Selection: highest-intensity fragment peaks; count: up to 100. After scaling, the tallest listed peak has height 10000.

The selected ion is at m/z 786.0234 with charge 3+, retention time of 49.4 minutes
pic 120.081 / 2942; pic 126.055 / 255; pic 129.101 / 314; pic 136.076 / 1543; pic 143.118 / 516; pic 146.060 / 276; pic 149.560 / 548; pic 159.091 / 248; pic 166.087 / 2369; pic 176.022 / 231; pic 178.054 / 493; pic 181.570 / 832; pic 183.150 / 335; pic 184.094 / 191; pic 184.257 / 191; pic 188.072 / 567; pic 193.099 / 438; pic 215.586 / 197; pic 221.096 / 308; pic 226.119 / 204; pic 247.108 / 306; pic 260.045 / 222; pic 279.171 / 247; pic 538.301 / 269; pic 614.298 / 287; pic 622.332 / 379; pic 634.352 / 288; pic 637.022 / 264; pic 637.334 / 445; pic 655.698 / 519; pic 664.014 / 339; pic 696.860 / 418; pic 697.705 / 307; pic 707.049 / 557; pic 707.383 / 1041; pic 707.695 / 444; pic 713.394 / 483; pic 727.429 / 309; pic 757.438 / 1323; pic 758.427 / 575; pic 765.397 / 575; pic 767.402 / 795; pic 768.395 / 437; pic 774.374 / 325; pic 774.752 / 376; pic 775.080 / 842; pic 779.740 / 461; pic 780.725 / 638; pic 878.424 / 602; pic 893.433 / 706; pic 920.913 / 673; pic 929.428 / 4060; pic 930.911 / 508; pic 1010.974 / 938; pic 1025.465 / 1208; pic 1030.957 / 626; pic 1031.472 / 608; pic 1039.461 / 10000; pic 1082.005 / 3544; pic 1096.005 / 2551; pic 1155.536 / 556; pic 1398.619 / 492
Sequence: GYNTRATNYNAGDRSTDYGIF 0.90
Modifications: none
Precursor mass error: -1.4 ppm
Share of listed intensity explained: 52%
Protein: Lysozyme C (LYZ, P61626)
Protein positions: 55-75
Taxon: Homo sapiens
Measured neutral mass: 2355.048 Da
Order not fixed by the main ion series: G1-Y2, N3-N8, Y9-N10, A11-D13, R14-T16, Y18-G19
Peak annotations: 120.081 immonium F | 136.076 immonium Y | 166.087 y1 | 193.099 a2 | 221.096 b2 | 279.171 y2 | 614.298 y5 | 878.424 b8 | 920.913 b17-17^2 | 929.428 b17^2 | 1030.957 b19-17^2 | 1039.461 b19^2 | 1096.005 b20^2 | 1155.536 b10 | 1398.619 b13

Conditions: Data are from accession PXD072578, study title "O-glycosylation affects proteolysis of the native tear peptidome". Taxonomy: Homo sapiens. Sample details: material: tear fluid; extract: endogenous peptides (10 kDa filtrate). Protease digestion: not performed. Fragmentation was carried out by HCD, with Orbitrap Eclipse as the instrument.